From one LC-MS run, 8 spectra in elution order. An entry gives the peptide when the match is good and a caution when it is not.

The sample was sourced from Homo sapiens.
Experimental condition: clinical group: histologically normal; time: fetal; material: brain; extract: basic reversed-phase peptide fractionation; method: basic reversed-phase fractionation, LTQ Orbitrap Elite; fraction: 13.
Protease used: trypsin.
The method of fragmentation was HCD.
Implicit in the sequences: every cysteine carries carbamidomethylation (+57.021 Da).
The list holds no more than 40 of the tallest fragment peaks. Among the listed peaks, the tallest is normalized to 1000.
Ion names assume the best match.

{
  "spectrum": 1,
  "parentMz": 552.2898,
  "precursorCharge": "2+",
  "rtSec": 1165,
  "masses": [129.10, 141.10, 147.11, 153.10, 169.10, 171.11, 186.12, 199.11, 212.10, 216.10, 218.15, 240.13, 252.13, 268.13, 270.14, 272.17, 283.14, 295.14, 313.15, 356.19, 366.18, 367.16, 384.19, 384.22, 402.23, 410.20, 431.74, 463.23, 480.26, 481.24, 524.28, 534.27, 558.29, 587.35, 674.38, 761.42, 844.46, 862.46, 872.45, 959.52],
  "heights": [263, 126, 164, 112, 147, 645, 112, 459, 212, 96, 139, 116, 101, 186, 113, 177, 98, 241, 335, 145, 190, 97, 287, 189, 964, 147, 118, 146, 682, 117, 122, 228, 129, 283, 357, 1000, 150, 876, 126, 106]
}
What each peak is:
m/z 147.11: y1
m/z 218.15: y2
m/z 402.23: y4
m/z 587.35: y6
m/z 674.38: y7
m/z 761.42: y8
m/z 862.46: y9
m/z 431.74: y9^2+
m/z 959.52: y10
m/z 480.26: y10^2+
m/z 129.10: y1-H2O
m/z 384.22: y4-H2O
m/z 844.46: y9-H2O
m/z 171.11: PT-CO internal
m/z 186.12: GK internal
m/z 199.11: PT internal
m/z 558.29: PTSSGK internal
Interpretation: [Carbamyl]-TPTSSGKPSAK (secure, 99%)
Modified residues: carbamylation on the N-terminus | Precursor mass error: +2.9 ppm | Backbone bonds with an ion: 8 of 10 | Order not fixed by the main ion series: G6-K7, P8-S9

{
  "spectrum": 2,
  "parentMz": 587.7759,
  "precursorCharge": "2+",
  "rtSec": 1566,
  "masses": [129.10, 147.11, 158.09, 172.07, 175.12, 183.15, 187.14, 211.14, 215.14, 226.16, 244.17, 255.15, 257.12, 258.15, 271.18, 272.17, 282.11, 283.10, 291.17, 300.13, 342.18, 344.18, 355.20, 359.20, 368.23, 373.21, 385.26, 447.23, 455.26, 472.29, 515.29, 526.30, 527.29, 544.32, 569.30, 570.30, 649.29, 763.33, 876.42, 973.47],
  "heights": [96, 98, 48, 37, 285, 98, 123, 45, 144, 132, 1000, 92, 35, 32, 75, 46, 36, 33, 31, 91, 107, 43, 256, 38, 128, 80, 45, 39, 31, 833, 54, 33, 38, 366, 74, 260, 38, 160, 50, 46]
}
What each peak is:
m/z 175.12: y1
m/z 447.23: y4
m/z 649.29: y6
m/z 763.33: y7
m/z 876.42: y8
m/z 973.47: y9
m/z 158.09: y1-NH3
Interpretation: [Carbamyl]-SAPINSDSQGR (probable, 90%)
Modified residues: carbamylation on the N-terminus | Precursor mass error: -0.2 ppm | Backbone bonds with an ion: 6 of 10 | Order not fixed by the main ion series: S1-A2, S6-D7, S8-G10

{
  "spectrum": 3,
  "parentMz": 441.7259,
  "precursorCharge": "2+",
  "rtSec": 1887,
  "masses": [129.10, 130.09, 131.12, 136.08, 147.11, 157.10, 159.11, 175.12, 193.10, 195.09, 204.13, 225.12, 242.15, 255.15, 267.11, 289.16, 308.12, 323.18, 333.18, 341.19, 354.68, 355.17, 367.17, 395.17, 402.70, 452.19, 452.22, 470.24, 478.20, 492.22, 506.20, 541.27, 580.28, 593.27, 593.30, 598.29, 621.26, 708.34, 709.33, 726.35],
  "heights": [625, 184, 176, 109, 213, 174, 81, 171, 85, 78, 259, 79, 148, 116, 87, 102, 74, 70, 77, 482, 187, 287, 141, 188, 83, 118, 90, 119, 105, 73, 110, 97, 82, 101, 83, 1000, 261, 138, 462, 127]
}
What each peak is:
m/z 147.11: y1
m/z 204.13: y2
m/z 341.19: y3
m/z 470.24: y4
m/z 541.27: y5
m/z 598.29: y6
m/z 726.35: y7
m/z 157.10: b1
m/z 130.09: y1-NH3
m/z 323.18: y3-H2O
m/z 452.22: y4-H2O
m/z 580.28: y6-H2O
m/z 708.34: y7-H2O
m/z 709.33: y7-NH3
m/z 354.68: y7-H2O^2+
m/z 355.17: y7-NH3^2+
m/z 129.10: a1
m/z 195.09: HG internal
m/z 267.11: EH internal
m/z 395.17: GAEH internal
Interpretation: [Carbamyl]-LQGAEHGK (secure, 99%)
Modified residues: carbamylation on the N-terminus | Precursor mass error: +1.9 ppm | Backbone bonds with an ion: 7 of 7 | Order not fixed by the main ion series: none

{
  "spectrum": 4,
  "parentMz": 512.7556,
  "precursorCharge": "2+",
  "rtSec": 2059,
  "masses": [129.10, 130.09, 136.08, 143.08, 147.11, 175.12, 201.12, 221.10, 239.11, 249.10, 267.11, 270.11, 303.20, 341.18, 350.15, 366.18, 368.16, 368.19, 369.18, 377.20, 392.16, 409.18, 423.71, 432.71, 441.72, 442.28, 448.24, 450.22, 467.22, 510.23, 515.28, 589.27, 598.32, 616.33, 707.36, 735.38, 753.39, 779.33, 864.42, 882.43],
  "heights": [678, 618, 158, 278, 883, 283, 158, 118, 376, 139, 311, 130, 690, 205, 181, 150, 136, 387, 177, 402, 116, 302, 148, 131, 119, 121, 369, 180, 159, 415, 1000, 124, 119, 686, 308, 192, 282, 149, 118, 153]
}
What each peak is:
m/z 147.11: y1
m/z 303.20: y3
m/z 515.28: y5
m/z 616.33: y6
m/z 753.39: y7
m/z 377.20: y7^2+
m/z 882.43: y8
m/z 441.72: y8^2+
m/z 143.08: b1
m/z 409.18: b3
m/z 510.23: b4
m/z 779.33: b7
m/z 129.10: y1-H2O
m/z 130.09: y1-NH3
m/z 598.32: y6-H2O
m/z 735.38: y7-H2O
m/z 368.19: y7-H2O^2+
m/z 864.42: y8-H2O
m/z 432.71: y8-H2O^2+
m/z 589.27: b5-H2O
m/z 221.10: HT-H2O internal
m/z 239.11: HT internal
m/z 249.10: EH-H2O internal
m/z 267.11: EH internal
m/z 270.11: PDG internal
m/z 350.15: EHT-H2O internal
m/z 368.16: EHT internal
m/z 369.18: PDGV internal
Interpretation: [Carbamyl]-VEHTPDGVK (secure, 99%)
Modified residues: carbamylation on the N-terminus | Precursor mass error: -1.8 ppm | Backbone bonds with an ion: 7 of 8 | Order not fixed by the main ion series: P5-D6

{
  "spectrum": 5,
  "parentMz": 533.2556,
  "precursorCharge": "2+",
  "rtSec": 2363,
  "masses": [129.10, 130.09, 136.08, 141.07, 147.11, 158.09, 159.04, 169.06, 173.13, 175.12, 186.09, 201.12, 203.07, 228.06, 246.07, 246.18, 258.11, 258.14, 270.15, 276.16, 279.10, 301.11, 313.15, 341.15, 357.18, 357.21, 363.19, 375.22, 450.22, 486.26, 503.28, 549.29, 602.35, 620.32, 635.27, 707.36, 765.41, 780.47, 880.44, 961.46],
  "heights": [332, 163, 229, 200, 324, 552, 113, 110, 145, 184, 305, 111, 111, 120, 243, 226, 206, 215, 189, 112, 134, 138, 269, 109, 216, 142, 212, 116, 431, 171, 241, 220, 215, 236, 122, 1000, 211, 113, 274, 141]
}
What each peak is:
m/z 147.11: y1
m/z 276.16: y2
m/z 363.19: y3
m/z 450.22: y4
m/z 549.29: y5
m/z 620.32: y6
m/z 707.36: y7
m/z 159.04: b1
m/z 246.07: b2
m/z 129.10: y1-H2O
m/z 130.09: y1-NH3
m/z 258.14: y2-H2O
m/z 228.06: b2-H2O
m/z 341.15: b3-H2O
Interpretation: [Carbamyl]-DSISAVSSEK (secure, 99%)
Modified residues: carbamylation on the N-terminus | Precursor mass error: -1.8 ppm | Backbone bonds with an ion: 9 of 9 | Order not fixed by the main ion series: none

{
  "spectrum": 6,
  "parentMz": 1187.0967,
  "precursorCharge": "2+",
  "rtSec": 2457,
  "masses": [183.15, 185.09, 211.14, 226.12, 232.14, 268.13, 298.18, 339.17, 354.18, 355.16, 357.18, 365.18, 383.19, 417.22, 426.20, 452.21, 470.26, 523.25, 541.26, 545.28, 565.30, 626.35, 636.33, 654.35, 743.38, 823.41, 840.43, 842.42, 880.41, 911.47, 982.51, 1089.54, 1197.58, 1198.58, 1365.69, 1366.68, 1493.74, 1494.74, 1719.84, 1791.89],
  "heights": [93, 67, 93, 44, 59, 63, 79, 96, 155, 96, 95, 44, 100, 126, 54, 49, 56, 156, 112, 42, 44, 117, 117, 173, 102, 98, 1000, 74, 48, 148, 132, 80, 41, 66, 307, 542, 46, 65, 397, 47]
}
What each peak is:
m/z 232.14: y2
m/z 417.22: y4
m/z 545.28: y5
m/z 743.38: y7
m/z 840.43: y8
m/z 911.47: y9
m/z 982.51: y10
m/z 1198.58: y12
m/z 1366.68: y14
m/z 1494.74: y15
m/z 1719.84: y17
m/z 211.14: b2
m/z 298.18: b3
m/z 654.35: b7
m/z 823.41: y8-NH3
m/z 565.30: b6-H2O
m/z 636.33: b7-H2O
m/z 183.15: a2
m/z 626.35: a7
m/z 185.09: PS internal
m/z 226.12: PQ internal
m/z 354.18: PQQ internal
m/z 357.18: PTSA internal
m/z 383.19: PSPT internal
m/z 541.26: PSPTSA internal
Interpretation: LPSPTSAPQQPASQ[Deamidated]AAPPTQGQGR (favoured, 75%); or LPSPTSAPQ[Deamidated]QPASQAAPPTQGQGR (outside chance, 15%); or LPSPTSAPQQ[Deamidated]PASQAAPPTQGQGR (outside chance, 5%)
Localization is not certain.

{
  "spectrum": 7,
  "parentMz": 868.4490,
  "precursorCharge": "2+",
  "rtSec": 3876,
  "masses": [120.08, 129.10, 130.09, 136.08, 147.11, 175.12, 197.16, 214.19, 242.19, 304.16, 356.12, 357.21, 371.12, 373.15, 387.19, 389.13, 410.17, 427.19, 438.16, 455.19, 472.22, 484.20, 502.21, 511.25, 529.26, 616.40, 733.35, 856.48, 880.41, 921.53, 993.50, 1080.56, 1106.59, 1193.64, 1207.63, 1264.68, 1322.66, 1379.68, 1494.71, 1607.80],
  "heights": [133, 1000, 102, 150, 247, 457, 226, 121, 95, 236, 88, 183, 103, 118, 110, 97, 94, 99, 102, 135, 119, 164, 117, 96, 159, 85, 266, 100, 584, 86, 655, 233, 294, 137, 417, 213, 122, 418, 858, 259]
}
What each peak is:
m/z 175.12: y1
m/z 304.16: y2
m/z 733.35: y6
m/z 880.41: y7
m/z 993.50: y8
m/z 1106.59: y9
m/z 1207.63: y10
m/z 1322.66: y11
m/z 1379.68: y12
m/z 1494.71: y13
m/z 1607.80: y14
m/z 242.19: b2
m/z 357.21: b3
m/z 529.26: b5
m/z 856.48: b8
m/z 511.25: b5-H2O
m/z 214.19: a2
m/z 387.19: GDTI internal
m/z 389.13: DGDT internal
m/z 120.08: imm F
Interpretation: KIDGDTIIFSNVQ[Deamidated]ER (favoured, 70%); or KIDGDTIIFSN[Deamidated]VQER (outside chance, 25%)
Localization is not certain.

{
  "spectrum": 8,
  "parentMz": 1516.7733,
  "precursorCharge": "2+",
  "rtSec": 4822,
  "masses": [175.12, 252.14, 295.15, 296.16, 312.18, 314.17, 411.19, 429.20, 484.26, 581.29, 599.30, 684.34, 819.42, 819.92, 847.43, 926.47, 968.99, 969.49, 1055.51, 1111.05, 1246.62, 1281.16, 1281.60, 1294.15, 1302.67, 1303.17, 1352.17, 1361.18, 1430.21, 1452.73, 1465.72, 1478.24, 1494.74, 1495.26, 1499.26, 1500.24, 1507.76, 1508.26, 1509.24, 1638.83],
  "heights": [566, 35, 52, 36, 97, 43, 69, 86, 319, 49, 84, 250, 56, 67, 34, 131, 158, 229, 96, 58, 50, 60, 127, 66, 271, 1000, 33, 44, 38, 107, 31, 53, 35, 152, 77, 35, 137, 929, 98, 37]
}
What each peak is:
m/z 175.12: y1
m/z 312.18: y2
m/z 484.26: y4
m/z 684.34: y6
m/z 926.47: y8
m/z 1055.51: y9
m/z 1281.60: y11
m/z 819.42: y14^2+
m/z 968.99: y17^2+
m/z 1302.67: y24^2+
m/z 314.17: b3
m/z 429.20: b4
m/z 599.30: b6
m/z 1361.18: b26^2+
m/z 295.15: y2-NH3
m/z 1294.15: y24-NH3^2+
m/z 296.16: b3-H2O
m/z 411.19: b4-H2O
m/z 581.29: b6-H2O
m/z 1352.17: b26-H2O^2+
m/z 1507.76: parent-H2O^2+
m/z 1508.26: parent-NH3^2+
m/z 819.92: y14^2+ 13C
m/z 969.49: y17^2+ 13C
Interpretation: EALDLGITGPEGIEISRPEELEAEATHR (probable, 90%)
Modified residues: none | Precursor mass error: +7.3 ppm | Backbone bonds with an ion: 12 of 27 | Order not fixed by the main ion series: E1-L3, L5-G6, I7-E11, G12-E14, I15-R17, P18-E19, L21-E22, A23-E24, A25-T26